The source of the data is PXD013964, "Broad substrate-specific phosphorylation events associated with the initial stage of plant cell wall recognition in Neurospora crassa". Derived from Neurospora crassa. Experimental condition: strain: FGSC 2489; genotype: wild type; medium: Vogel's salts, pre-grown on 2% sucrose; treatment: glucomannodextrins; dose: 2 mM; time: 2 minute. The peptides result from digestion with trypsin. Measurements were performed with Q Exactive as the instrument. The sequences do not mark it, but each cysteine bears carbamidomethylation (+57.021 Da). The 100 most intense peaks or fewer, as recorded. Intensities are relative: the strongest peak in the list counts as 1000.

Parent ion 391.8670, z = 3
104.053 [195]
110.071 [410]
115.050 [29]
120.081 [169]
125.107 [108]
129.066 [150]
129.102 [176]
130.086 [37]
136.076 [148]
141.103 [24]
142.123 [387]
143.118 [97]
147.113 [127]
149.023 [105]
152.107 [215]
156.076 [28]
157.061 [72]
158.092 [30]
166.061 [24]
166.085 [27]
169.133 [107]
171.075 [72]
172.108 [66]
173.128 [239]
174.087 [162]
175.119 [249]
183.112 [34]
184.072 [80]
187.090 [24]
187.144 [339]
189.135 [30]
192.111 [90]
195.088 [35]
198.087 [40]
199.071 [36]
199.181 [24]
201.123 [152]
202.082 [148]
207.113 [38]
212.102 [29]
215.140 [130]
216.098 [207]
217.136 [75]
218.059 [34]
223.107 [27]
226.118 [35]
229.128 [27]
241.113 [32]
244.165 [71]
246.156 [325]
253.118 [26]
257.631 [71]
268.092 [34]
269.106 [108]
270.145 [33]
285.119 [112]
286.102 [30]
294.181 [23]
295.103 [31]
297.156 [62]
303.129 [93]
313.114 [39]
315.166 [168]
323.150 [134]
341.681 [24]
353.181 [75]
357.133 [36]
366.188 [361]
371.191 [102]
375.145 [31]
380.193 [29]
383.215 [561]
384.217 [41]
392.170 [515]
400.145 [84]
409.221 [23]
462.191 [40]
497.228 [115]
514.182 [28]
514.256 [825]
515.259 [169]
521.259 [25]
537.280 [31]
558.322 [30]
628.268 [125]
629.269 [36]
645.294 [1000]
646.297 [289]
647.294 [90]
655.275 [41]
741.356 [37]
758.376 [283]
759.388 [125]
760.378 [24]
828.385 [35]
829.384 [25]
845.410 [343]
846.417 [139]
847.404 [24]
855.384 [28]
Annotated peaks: immonium M (104.053) | immonium H (110.071) | y1-NH3 (172.108) | internal SL-CO (173.128) | internal NS-CO (174.087) | internal SL-H2O (183.112) | internal NS-H2O (184.072) | a2 (187.144) | y1 (189.135) | y3²⁺ (192.111) | internal HG (195.088) | internal TN-H2O (198.087) | internal SL (201.123) | internal NS (202.082) | b2 (215.140) | internal TN (216.098) | y2-NH3 (229.128) | internal MH-CO (241.113) | y2 (246.156) | y4²⁺ (257.631) | internal MH (269.106) | internal TNS-H2O (285.119) | internal NSL-H2O (297.156) | internal TNS (303.129) | internal NSL (315.166) | y5²⁺ (323.150) | y3-NH3 (366.188) | y3 (383.215) | y3 M+1 (384.217) | internal MMH (400.145) | y4-NH3 (497.228) | y4 (514.256) | y4 M+1 (515.259) | y5-NH3 (628.268) | y5-NH3 M+1 (629.269) | y5 (645.294) | y5 M+1 (646.297) | y6-NH3 (741.356) | y6 (758.376) | y7-NH3 (828.385) | y7-NH3 M+1 (829.384) | y7 (845.410) | y7 M+1 (846.417)
Hits:
#1 LTNSLMMHGR[+14.0157], 0.85
PTMs: methylation on R10
Theoretical neutral mass: 1172.5794 Da
Error: -0.2 ppm
Explained intensity: 65%
Backbone bonds with an ion: 8 of 9
Organism: Neurospora crassa
Precursor neutral mass: 1172.579 Da